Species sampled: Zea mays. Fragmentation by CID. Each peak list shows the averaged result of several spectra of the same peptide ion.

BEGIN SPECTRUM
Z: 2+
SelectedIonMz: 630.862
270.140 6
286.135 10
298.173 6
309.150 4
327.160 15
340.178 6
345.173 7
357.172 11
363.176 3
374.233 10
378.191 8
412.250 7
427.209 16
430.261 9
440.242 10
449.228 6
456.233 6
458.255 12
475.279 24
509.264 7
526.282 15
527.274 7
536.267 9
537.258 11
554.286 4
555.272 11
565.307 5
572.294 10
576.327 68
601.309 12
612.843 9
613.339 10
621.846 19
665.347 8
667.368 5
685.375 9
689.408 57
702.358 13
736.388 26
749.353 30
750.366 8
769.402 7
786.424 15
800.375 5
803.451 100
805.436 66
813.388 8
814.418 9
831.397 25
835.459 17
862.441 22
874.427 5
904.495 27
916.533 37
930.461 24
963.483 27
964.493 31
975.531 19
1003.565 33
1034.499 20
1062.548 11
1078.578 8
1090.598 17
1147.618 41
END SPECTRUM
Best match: LGSSLNLTTNLK
Certainty: 0.99
PTMs: none; Elemental formula: C54H97N15O19; Monoisotopic mass: 1259.7085 Da; Intensity explained: 48%; Bond coverage: 9 of 11; Stretches of unproven order: N10-K12
Peak annotations: b4-H2O+ (327.160); b4+ (345.173); y3+ (374.233); a5+ (430.261); b5-H2O+ (440.242); b5+ (458.255); y4+ (475.279); b6-H2O+ (554.286); b6-NH3+ (555.272); y11-H2O++ (565.307); b6+ (572.294); y5+ (576.327); prec-H2O++ (621.846); b7-H2O+ (667.368); b7+ (685.375); y6+ (689.408); b8-NH3+ (769.402); b8+ (786.424); y7+ (803.451); y8+ (916.533); y9+ (1003.565); y10+ (1090.598); y11+ (1147.618)